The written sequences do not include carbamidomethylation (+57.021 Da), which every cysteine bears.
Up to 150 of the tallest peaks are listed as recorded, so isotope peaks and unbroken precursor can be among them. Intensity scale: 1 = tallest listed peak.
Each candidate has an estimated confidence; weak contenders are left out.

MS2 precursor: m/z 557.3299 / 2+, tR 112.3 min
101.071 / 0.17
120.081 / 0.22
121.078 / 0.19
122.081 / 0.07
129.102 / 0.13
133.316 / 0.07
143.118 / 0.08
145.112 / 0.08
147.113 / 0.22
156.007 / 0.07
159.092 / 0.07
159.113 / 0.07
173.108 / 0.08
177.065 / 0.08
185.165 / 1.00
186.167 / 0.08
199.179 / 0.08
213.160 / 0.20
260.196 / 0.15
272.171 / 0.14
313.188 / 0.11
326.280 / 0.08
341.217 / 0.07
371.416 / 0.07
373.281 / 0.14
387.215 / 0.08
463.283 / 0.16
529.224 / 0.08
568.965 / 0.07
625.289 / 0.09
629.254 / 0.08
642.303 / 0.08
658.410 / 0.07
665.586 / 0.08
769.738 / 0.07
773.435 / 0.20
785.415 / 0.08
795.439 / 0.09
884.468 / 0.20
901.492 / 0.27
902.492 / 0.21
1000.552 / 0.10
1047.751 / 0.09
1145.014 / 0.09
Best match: LVQDDAVLLK
Assignment confidence: 0.99
Modified residues: none
Source protein: Malic enzyme (LOC112288778, A9TV50)
Protein positions: 601-610
Species: Physcomitrium patens
Measured neutral mass: 1112.645 Da
Order not fixed by the main ion series: D5-A6
Marked peaks: 101.071 imm. Q, 129.102 y1-H2O, 147.113 y1, 185.165 a2, 186.167 a2 M+1, 213.160 b2, 260.196 y2, 341.217 b3, 373.281 y3, 387.215 y7^2, 625.289 b6-NH3, 642.303 b6, 658.410 y6, 773.435 y7, 884.468 y8-NH3, 901.492 y8, 902.492 y8 M+1, 1000.552 y9

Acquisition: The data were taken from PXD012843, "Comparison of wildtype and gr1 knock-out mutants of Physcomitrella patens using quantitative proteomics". Sample source (organism): Physcomitrium patens. Enzymatic digestion was performed using trypsin. Spectra were acquired by HCD fragmentation; the instrument was Q Exactive.